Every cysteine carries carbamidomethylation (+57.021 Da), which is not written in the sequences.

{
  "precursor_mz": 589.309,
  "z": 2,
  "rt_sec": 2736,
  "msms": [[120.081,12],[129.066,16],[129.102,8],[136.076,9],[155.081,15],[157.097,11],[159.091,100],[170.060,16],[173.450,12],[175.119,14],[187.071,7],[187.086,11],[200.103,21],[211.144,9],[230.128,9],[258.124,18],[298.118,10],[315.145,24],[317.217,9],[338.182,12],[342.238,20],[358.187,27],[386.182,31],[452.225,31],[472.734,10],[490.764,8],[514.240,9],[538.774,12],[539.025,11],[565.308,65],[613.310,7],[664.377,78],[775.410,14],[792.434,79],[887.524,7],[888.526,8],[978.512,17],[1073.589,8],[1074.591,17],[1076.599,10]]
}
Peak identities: {"y1": 175.119, "y2": 338.182, "y3": 452.225, "y4": 565.308, "y5": 664.377, "y6": 792.434, "y7": 978.512, "b2": 129.066, "b3": 200.103, "b4": 386.182, "b5": 514.240, "b6": 613.310, "y6-17": 775.410, "a4": 358.187, "internal AW-28": 230.128, "internal AW": 258.124, "internal WQ": 315.145, "imm Y": 136.076, "imm W": 159.091}
Shortlist:
1) AGAWQVINYR (99%)
Theoretical neutral mass: 1176.6040 Da | Matched intensity: 72% | Backbone bonds with an ion: 8 of 9 | Protein's organism: Escherichia coli | Neutral mass: 1176.603 Da

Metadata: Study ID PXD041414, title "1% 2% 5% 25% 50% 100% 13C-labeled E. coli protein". The sample originates from Escherichia coli. Recorded for this sample: material: cells; medium: M9 minimal medium with glucose; extract: TCA-acetone protein extract, FASP tryptic digest; treatment: 13C-glucose labelling; dose: 5% 13C atom abundance. The digesting enzyme was trypsin. Instrument: Orbitrap Fusion (fragmentation by HCD).